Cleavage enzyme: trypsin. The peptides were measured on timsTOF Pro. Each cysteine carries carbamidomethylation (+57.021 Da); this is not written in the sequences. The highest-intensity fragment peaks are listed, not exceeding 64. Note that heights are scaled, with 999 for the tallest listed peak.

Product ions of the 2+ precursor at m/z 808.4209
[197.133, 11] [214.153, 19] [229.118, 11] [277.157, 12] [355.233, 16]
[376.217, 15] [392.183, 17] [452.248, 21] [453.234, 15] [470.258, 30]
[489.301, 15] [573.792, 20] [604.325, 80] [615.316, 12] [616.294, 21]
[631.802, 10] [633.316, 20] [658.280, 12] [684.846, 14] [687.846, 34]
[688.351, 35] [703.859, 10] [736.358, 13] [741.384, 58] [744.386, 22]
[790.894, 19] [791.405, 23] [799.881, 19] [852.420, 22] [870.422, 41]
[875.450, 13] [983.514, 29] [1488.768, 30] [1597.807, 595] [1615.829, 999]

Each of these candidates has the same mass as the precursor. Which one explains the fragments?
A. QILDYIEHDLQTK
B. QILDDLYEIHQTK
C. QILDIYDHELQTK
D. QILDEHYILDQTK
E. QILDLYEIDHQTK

Answer: A
Matched b and y ions: 14 for A, 7 for B, 9 for C, 9 for D and 10 for E.

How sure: confident, 99%
Ions assigned: 214.153 is a_2, 355.233 is b_3, 376.217 is y_3, 392.183 is internal-LDY, 452.248 is b_4-H2O, 453.234 is b_4-NH3, 470.258 is b_4, 489.301 is y_4, 573.792 is y_9++, 604.325 is y_5, 615.316 is b_5-H2O, 616.294 is b_5-NH3, 633.316 is b_5, 684.846 is b_11++, 687.846 is y_11++, 688.351 is y_11++ 13C, 741.384 is y_6, 744.386 is y_12++, 852.420 is y_7-H2O, 870.422 is y_7, 875.450 is b_7, 983.514 is y_8, 1615.829 is precursor